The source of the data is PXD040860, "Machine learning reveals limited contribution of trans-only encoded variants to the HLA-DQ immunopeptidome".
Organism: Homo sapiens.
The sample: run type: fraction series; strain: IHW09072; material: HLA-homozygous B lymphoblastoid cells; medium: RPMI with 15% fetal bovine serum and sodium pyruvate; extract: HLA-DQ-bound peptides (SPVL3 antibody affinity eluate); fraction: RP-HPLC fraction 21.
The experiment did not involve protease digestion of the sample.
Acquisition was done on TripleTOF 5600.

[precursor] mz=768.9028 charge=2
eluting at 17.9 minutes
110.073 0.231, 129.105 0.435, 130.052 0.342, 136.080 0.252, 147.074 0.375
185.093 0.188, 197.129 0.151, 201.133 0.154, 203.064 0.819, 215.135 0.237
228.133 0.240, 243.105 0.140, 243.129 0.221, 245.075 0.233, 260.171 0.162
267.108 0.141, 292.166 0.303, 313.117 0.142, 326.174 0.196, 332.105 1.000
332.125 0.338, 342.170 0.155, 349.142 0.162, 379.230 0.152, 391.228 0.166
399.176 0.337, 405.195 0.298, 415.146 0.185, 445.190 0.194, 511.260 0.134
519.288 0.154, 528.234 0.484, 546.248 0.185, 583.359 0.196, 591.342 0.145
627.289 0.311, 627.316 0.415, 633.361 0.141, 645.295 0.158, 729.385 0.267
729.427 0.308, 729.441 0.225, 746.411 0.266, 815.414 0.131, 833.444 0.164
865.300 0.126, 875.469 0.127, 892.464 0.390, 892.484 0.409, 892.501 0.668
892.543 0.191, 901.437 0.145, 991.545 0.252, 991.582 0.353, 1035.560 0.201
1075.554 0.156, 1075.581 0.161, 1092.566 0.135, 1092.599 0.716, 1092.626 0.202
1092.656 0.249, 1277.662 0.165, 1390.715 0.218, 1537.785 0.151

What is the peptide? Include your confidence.
SDELTVYKVQNLQ 0.99

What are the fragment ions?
{"b(3)": 332.105, "b(2)": 203.064, "y(9)": 1092.599, "b(5)-H2O": 528.234, "y(7)": 892.484, "y(1)": 147.074, "y(1)-NH3": 130.052, "b(6)-H2O": 627.289, "y(6)": 729.427, "y(8)": 991.545, "y(2)-NH3": 243.129, "b(12)": 1390.715, "b(4)": 445.190, "b(5)": 546.248, "b(11)": 1277.662, "y(9)-NH3": 1075.581, "b(6)": 645.295, "internal YKVQ": 519.288, "y(7)-NH3": 875.469}

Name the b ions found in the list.
b2, b3, b4, b5, b6, b11 and b12.

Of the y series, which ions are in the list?
y1, y6, y7, y8 and y9.